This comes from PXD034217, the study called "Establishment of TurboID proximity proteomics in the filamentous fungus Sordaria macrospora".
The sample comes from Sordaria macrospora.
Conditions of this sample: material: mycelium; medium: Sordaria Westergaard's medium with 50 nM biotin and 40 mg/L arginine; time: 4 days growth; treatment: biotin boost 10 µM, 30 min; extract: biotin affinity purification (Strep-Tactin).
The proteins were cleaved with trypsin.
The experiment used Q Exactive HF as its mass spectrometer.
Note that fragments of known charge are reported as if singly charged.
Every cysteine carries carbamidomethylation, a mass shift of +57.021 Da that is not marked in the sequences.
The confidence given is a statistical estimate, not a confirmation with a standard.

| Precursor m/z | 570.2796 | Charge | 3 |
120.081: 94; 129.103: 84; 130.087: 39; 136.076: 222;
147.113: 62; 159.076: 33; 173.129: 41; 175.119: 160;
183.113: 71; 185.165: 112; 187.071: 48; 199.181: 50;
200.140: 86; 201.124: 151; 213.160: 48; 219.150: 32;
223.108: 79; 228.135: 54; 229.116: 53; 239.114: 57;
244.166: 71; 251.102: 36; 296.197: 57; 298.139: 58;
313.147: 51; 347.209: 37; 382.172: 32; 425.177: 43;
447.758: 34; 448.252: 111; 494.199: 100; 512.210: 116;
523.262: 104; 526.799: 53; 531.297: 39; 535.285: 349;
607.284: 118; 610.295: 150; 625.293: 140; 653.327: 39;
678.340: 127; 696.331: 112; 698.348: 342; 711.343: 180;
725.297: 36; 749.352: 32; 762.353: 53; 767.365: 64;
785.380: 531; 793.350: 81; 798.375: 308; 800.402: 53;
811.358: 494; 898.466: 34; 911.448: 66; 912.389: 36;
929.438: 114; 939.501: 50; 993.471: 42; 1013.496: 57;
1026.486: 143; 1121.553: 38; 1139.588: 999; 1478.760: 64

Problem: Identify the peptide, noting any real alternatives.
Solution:
1. HTDASLADISYSTTAR [99%]

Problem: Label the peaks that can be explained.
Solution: 785.380 -> y7, 811.358 -> b8, 535.285 -> y5, 698.348 -> y6, 136.076 -> immonium Y, 175.119 -> y1, 201.124 -> int. SL, 625.293 -> b6, 678.340 -> y13^2+, 607.284 -> b6-H2O, 512.210 -> b5, 696.331 -> b7, 448.252 -> y4, 494.199 -> b5-H2O, 793.350 -> b8-H2O, 223.108 -> int. SY-CO, 183.113 -> int. SL-H2O, 767.365 -> y7-H2O, 239.114 -> b2, 1013.496 -> y9, 313.147 -> b6^2+, 187.071 -> int. DA, 425.177 -> b4, 993.471 -> b10-H2O, 173.129 -> int. SL-CO, 251.102 -> int. SY, 898.466 -> y8, 159.076 -> int. AS